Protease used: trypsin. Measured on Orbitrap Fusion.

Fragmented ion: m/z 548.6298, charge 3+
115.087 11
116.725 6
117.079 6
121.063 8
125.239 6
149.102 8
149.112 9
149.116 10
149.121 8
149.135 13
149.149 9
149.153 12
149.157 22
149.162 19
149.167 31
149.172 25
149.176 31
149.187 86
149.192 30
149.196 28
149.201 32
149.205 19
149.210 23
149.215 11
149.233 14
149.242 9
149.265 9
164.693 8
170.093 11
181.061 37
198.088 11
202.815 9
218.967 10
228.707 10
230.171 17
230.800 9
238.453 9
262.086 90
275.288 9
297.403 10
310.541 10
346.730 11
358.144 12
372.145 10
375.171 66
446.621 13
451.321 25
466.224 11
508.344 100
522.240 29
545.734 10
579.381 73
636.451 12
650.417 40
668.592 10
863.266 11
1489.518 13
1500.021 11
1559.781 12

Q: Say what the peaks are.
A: 451.321 -> y1 +K(+304.21); 508.344 -> y2 +G; 579.381 -> y3 +A; 650.417 -> y4 +A; 262.086 -> b2 +NM(+15.99); 375.171 -> b3 +L; 522.240 -> b4 +F; 198.088 -> b2-CH4SO; 358.144 -> b3-NH3

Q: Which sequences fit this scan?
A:
1. NM(+15.99)LFSGTNIAAGK(+304.21)	very high, 99%

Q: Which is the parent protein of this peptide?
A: Sarcoplasmic/endoplasmic reticulum calcium ATPase 1 (Atp2a1, Q8R429), residues 206 to 218 (other genes whose proteins hold it: 1).

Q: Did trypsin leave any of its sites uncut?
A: Count: 0.

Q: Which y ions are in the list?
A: y1, y2, y3 and y4.